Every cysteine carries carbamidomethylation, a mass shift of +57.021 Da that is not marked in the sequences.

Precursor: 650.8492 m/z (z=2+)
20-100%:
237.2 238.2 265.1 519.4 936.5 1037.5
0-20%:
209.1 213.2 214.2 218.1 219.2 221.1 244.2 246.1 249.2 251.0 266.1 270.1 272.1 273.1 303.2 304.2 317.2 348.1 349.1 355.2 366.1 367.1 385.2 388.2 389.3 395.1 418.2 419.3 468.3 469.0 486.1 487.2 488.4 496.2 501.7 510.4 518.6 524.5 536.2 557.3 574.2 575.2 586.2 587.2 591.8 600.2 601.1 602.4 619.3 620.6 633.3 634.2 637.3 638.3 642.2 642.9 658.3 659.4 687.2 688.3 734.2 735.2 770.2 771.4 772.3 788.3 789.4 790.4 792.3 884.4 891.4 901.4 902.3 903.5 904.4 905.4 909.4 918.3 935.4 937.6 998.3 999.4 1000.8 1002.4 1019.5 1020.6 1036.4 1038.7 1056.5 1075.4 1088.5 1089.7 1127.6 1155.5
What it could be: {"TYTFTIRDGVK": "very strong"}
Mods: none
Error: +1.2 ppm
Share of listed intensity explained: 38%
Bond coverage: 7 of 10
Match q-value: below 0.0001
Source protein: Oligopeptide-binding protein OppA (oppA, P24141)
Position in protein: 99-109
Protein's organism: Bacillus subtilis
Precursor neutral mass: 1299.684 Da
Order not fixed by the main ion series: T1-Y2, T5-I6, V10-K11
Interpreted peaks:
a2	237.2
y2	246.1
b2	265.1
y3	303.2
b3-H2O	348.1
b3	366.1
y4	418.2
y5-NH3	557.3
y5	574.2
y7-NH3	771.4
y7	788.3
y8	935.4
b8	998.3
y9-NH3	1019.5
y9-NH3 M+1	1020.6
y9	1036.4
b9-H2O	1037.5
b9-H2O M+1	1038.7

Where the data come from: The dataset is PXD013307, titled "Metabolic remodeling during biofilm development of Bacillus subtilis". Taxonomy: Bacillus subtilis subsp. subtilis NCIB 3610 = ATCC 6051 = DSM 10. The sample: strain: NCIB 3610; material: pellicle biofilm cells; time: 28 h. The enzyme used for digestion was trypsin. Peptide fragmentation: HCD. Fragment tolerance: 0.5 m/z.